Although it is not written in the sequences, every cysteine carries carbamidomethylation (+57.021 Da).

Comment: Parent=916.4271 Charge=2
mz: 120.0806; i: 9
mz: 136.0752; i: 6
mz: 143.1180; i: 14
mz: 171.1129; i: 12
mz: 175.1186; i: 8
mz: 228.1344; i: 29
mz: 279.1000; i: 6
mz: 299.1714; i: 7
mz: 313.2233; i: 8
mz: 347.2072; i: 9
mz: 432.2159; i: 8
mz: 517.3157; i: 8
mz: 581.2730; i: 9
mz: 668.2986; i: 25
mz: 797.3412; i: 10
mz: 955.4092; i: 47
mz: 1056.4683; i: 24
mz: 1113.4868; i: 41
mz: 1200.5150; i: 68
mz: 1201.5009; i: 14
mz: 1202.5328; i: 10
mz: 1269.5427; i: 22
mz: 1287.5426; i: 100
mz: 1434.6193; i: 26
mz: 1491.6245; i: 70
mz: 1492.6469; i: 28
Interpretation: AVGLGFSSGTGTESNYER (confidence 99%)
Monoisotopic mass: 1830.8384 Da
Intensity explained: 84%
Annotated peaks: 175.1186 y_1, 581.2730 y_4, 668.2986 y_5, 797.3412 y_6, 955.4092 y_8, 1056.4683 y_9, 1113.4868 y_10, 1200.5150 y_11, 1287.5426 y_12, 1434.6193 y_13, 1491.6245 y_14, 171.1129 b_2, 228.1344 b_3, 1269.5427 y_12-H2O, 143.1180 a_2, 120.0806 Imm-F, 136.0752 Imm-Y

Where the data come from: The peptides come from proteins digested with trypsin. Fragmentation was carried out by HCD, with Q Exactive as the instrument.